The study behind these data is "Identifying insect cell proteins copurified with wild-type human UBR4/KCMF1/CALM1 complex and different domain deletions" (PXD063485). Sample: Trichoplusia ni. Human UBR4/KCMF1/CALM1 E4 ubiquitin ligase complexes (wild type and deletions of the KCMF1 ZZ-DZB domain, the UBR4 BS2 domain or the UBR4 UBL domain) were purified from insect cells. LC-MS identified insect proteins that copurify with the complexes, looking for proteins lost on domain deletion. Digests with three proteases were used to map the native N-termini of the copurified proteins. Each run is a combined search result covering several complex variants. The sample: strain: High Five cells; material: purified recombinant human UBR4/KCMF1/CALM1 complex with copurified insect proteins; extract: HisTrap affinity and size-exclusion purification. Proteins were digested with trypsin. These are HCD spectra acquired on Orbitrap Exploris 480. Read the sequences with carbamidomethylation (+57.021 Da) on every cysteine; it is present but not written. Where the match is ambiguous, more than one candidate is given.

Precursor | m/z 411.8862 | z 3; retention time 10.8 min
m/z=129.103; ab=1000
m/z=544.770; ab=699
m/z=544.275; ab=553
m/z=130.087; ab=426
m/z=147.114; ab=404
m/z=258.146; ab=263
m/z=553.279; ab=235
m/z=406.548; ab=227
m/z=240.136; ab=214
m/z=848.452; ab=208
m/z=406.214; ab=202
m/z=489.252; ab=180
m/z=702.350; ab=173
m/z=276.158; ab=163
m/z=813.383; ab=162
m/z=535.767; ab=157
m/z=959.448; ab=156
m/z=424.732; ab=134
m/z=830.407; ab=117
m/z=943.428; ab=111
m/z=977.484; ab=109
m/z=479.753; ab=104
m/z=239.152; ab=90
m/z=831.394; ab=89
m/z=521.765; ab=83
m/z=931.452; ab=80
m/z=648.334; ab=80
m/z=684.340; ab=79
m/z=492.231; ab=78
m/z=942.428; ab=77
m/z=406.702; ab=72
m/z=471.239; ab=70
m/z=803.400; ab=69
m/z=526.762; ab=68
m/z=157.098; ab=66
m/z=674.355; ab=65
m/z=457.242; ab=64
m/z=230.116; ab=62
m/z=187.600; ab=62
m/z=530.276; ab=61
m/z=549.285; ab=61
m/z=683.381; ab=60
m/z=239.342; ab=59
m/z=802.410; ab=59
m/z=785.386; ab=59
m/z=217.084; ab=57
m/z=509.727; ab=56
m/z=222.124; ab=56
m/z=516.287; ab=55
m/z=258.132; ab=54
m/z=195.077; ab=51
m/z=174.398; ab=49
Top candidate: KQESIRSEEK, probability 0.99
Calculated mass: 1232.6361 Da
Intensity explained: 71%
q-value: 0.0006
Protein: non-specific serine/threonine protein kinase (LOC113498080, A0A7E5VZN1)
Protein positions: 1466-1475
Taxon: Trichoplusia ni
Measured neutral mass: 1232.637 Da
Order not shown by the fragments: S4-I5, S7-E8
Ions assigned: 147.114 is y(1); 276.158 is y(2); 492.231 is y(4); 648.334 is y(5); 848.452 is y(7); 424.732 is y(7)++; 977.484 is y(8); 489.252 is y(8)++; 553.279 is y(9)++; 479.753 is b(8)++; 544.275 is b(9)++; 129.103 is y(1)-H2O; 130.087 is y(1)-NH3; 258.146 is y(2)-H2O; 544.770 is y(9)-NH3++; 239.152 is b(2)-H2O; 240.136 is b(2)-NH3; 471.239 is b(8)-NH3++; 535.767 is b(9)-NH3++; 406.214 is precursor-NH3+++; 217.084 is ES internal; 406.548 is precursor-NH3+++ isotope